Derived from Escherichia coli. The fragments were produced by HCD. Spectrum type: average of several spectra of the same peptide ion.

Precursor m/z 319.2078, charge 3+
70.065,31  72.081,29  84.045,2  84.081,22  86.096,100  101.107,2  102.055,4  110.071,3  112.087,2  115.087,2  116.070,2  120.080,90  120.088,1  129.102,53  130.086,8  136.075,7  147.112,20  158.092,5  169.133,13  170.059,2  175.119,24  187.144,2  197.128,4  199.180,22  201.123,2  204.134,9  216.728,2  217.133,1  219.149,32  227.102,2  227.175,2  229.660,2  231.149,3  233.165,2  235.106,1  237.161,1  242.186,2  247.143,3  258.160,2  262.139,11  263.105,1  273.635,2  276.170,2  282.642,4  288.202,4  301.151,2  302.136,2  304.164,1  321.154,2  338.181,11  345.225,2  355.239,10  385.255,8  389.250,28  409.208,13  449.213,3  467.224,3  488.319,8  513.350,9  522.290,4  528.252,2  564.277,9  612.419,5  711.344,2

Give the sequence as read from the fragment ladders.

The precursor ion at m/z 319.2078 carries charge 3+, so its neutral mass is 954.602 Da.

y series, reading in from the C-terminus, initial value water plus a proton (19.018):
y1 175.119: +156.101 = R
y2 288.202: +113.083 = L/I
y3 385.255: +97.053 = P
y4 513.350: +128.095 = K
y5 612.419: +99.069 = V
Intact peptide (MH+) less the final y ion: 343.19 = unidentified residues

So far the sequence reads <gap 343.19>VKPLR, with masses in place of the unread parts. L stands for leucine or isoleucine, which have the same mass.

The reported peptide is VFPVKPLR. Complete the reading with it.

- VFP: calculated 343.190, observed 343.19
Whole peptide: calculated 954.601 Da, measured 954.602.

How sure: 99%
Labelled peaks: 175.119 is y1+ +R; 288.202 is y2+ +L; 385.255 is y3+ +P; 513.350 is y4+ +K; 612.419 is y5+ +V; 355.239 is y6++ +P; 237.161 is y6+++; 247.143 is b2+ +VF; 158.092 is y1-NH3+; 219.149 is a2+; 169.133 is internal PV-CO; 197.128 is internal PV; 70.065 is imm P; 72.081 is imm V; 84.081 is imm K-NH3; 86.096 is imm L/I; 101.107 is imm K; 112.087 is imm R-NH3; 120.080 is imm F